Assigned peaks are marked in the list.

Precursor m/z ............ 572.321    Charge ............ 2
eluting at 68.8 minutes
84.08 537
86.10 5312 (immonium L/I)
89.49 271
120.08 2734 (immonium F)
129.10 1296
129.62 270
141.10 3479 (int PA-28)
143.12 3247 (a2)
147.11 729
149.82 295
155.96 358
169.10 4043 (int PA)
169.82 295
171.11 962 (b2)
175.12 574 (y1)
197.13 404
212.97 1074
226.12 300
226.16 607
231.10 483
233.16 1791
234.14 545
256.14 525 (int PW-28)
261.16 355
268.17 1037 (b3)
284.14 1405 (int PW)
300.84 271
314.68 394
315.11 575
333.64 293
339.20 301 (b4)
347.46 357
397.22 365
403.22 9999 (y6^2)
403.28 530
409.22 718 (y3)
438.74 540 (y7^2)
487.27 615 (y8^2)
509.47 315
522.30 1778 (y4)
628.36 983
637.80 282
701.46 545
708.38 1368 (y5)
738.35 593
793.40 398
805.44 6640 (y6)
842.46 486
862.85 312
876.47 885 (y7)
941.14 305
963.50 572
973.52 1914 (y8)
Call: GLPAPWISFR
Est. probability: 0.99
Other possibilities: none found
Mods: none
Molecular formula: C56H82N14O12
Calculated monoisotopic mass: 1142.6237 Da
Cleavages seen: 7 of 9
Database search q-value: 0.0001
Protein: IgG receptor FcRn large subunit p51 (FCGRT, F6R592)
Residues: 337-346
Organism: Bos taurus
Observed mass: 1142.627 Da
Residues whose order the peaks leave open: G1-L2, S8-F9

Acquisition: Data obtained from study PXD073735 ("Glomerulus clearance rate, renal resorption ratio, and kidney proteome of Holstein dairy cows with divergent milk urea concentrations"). Origin (species): Bos taurus. Proteins were subjected to digestion with trypsin. The mass spectrometer used for acquisition was Q Exactive HF.